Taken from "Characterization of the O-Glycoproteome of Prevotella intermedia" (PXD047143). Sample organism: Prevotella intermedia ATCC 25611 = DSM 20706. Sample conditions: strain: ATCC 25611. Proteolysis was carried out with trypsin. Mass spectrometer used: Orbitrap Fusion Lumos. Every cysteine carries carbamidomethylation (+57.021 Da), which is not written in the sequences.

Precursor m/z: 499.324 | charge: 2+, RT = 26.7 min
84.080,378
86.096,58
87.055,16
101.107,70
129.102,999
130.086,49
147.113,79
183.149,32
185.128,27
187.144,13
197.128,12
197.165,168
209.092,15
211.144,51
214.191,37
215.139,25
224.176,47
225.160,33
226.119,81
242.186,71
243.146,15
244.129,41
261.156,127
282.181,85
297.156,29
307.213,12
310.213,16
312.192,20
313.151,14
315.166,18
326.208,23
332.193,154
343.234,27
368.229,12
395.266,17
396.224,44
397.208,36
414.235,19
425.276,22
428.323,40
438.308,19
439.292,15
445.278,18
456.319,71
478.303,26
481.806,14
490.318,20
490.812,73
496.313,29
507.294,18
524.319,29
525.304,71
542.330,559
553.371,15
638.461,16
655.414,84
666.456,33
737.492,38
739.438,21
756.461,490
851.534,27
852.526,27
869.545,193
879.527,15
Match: KITLPIANK (99%)
Mods: none
Theoretical neutral mass: 996.6332 Da
Explained intensity: 89%
Bond coverage: 8 of 8
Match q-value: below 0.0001
Assigned peaks: 84.080: imm(K-17); 86.096: imm(L/I); 87.055: imm(N); 101.107: a1; 129.102: y1-18; 130.086: y1-17; 147.113: y1; 183.149: internal LP-28; 185.128: internal IA; 187.144: internal IT-28; 197.128: internal IT-18; 211.144: internal LP; 214.191: a2; 215.139: internal IT; 224.176: b2-18; 225.160: b2-17; 242.186: b2; 243.146: y2-18; 244.129: y2-17; 261.156: y2; 282.181: internal PIA; 312.192: internal TLP; 315.166: y3-17; 326.208: b3-17; 332.193: y3; 343.234: b3; 395.266: internal LPIA; 396.224: internal PIAN; 425.276: internal ITLP; 428.323: a4; 438.308: b4-18; 439.292: b4-17; 445.278: y4; 456.319: b4; 490.318: parent-18^2; 490.812: parent-17^2; 525.304: y5-17; 542.330: y5; 553.371: b5; 638.461: a6; 655.414: y6; 666.456: b6; 737.492: b7; 739.438: y7-17; 756.461: y7; 851.534: b8; 852.526: y8-17; 869.545: y8